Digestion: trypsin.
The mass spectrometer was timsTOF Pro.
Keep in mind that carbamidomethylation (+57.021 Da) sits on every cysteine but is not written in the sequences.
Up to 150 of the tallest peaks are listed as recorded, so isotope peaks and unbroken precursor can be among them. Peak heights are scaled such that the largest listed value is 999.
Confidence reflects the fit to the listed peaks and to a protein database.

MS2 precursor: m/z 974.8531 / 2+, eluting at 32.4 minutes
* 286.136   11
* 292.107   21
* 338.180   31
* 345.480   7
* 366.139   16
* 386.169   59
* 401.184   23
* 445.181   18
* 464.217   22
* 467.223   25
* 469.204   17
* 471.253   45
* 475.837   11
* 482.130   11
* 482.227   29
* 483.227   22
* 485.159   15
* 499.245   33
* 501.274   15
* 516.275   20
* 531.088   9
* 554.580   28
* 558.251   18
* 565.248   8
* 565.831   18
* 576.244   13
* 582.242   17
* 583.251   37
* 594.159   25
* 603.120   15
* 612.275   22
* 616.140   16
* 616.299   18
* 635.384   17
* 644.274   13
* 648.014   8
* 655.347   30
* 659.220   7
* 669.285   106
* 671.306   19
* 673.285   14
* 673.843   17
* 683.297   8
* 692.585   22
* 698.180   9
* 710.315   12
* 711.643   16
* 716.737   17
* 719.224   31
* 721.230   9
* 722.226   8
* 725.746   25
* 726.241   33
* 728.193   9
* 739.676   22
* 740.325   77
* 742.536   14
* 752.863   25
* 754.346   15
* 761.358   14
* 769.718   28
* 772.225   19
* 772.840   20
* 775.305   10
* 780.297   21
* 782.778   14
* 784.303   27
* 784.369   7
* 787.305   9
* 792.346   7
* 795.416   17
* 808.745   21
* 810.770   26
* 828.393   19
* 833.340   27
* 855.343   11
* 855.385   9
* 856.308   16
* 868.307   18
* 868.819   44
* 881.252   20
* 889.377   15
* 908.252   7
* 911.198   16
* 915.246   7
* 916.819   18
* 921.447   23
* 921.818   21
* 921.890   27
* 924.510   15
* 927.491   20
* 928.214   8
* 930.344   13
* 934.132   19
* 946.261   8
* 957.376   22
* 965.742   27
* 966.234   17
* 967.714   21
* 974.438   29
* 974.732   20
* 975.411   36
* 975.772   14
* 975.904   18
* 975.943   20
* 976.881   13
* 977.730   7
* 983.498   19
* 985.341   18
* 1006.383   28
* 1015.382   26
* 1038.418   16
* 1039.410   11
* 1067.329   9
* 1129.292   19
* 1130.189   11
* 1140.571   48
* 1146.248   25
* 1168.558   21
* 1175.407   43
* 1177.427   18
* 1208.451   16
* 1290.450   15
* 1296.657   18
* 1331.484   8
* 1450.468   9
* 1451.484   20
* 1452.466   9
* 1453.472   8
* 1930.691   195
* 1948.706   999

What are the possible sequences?
VNDGICDCCDASDEYR (very strong, 99%)

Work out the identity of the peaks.
338.180 y2
467.223 y3
582.242 y4
669.285 y5
740.325 y6
855.343 y7
1015.382 y8
1175.407 y9
1290.450 y10
1450.468 y11
725.746 y11 2+
868.307 y14 2+
386.169 b4
499.245 b5
716.737 y11-H2O 2+
916.819 y15-NH3 2+
482.227 b5-NH3
1948.706 p
726.241 y11 2+ isotope

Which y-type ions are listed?
y2, y3, y4, y5, y6, y7, y8, y9, y10, y11 and y14.

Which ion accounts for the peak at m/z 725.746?
The m/z 725.746 peak is y11 2+, meaning the last 11 residues (CDCCDASDEYR), charge 2+.